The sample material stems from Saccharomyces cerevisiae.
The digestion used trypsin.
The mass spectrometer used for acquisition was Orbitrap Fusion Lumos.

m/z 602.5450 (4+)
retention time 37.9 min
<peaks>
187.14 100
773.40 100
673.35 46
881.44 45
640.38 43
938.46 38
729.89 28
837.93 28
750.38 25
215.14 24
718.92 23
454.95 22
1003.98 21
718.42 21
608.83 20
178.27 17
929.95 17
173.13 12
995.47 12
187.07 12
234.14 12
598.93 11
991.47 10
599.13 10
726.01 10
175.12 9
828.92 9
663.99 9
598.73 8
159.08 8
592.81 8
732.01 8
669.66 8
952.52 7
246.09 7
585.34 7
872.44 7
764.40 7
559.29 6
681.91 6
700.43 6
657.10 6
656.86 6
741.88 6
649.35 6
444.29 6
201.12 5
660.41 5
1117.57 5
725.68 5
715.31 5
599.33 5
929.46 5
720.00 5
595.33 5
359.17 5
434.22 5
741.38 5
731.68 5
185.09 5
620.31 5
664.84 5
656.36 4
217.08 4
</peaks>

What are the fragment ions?
a2 187.14, y13^2+ 773.40, y11^2+ 673.35, y15^2+ 881.44, y16^2+ 938.46, y12^2+ 729.89, y14^2+ 837.93, b2 215.14, y17^2+ 1003.98, y10^2+ 608.83, y16-NH3^2+ 929.95, int SL-CO 173.13, y17-NH3^2+ 995.47, int GE 187.07, y2 234.14, y14-H2O^2+ 828.92, int GE-CO 159.08, y19^3+ isotope 732.01, y17^3+ 669.66, int MN 246.09, y15-H2O^2+ 872.44, y13-H2O^2+ 764.40, y9^2+ 559.29, int SL 201.12, y9 1117.57, b7-H2O 715.31, y16-H2O^2+ 929.46, y4 434.22, y19^3+ 731.68, int SE 217.08

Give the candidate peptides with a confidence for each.
TLGEMNSESLEVNYRHLAESK
Match confidence: high
Other possibilities: none close